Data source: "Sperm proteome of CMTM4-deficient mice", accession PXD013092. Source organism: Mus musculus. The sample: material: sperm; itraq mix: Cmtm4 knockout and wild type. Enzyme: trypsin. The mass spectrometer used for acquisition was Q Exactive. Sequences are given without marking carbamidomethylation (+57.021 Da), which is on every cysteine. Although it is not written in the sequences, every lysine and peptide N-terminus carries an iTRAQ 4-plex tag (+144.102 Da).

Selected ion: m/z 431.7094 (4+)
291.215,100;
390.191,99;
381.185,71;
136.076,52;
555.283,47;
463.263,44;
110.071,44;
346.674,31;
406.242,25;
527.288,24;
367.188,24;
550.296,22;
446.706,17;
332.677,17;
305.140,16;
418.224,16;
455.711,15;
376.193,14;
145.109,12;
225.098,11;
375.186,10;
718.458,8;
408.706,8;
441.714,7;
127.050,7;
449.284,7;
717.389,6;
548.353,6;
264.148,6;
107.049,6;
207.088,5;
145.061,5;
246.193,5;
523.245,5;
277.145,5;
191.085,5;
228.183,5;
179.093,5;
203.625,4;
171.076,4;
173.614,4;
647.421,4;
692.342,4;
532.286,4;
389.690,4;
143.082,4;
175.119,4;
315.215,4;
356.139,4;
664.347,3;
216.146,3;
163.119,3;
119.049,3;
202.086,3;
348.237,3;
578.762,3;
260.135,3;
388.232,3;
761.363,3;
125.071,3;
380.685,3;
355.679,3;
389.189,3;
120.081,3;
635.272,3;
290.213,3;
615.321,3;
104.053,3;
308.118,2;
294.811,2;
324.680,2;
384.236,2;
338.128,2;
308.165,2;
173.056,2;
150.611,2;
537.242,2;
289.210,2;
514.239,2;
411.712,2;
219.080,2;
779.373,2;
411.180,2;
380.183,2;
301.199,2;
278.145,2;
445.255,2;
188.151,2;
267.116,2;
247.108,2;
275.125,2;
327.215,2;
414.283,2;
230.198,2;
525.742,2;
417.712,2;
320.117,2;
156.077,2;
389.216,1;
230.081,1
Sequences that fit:
1. CLHHSMYTSGDK [very high]
Mods: only the fixed ones; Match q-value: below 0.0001; Residues the ladder does not order: none
Ion assignments: 104.053 imm M, 110.071 imm H, 127.050 int(SG-H2O), 136.076 imm Y, 145.061 int(SG), 145.109 tag ion, 173.056 int(GD), 191.085 int(SM-CO), 203.625 y(2)^2, 207.088 int(HS-H2O), 219.080 int(SM), 225.098 int(HS), 275.125 int(HH), 277.145 a(1), 278.145 b(3)^2, 291.215 y(1), 305.140 b(1), 338.128 int(HSM-H2O), 346.674 b(4)^2, 356.139 int(HSM), 381.185 b(5)-H2O^2, 388.232 y(2)-H2O, 389.216 y(2)-NH3, 390.191 b(5)^2, 406.242 y(2), 418.224 b(2), 445.255 y(3)-H2O, 446.706 b(6)-H2O^2, 455.711 b(6)^2, 463.263 y(3), 527.288 a(3), 532.286 y(4)-H2O, 537.242 b(7)^2, 550.296 y(4), 555.283 b(3), 578.762 b(8)-H2O^2, 664.347 a(4), 692.342 b(4), 761.363 b(5)-H2O, 779.373 b(5)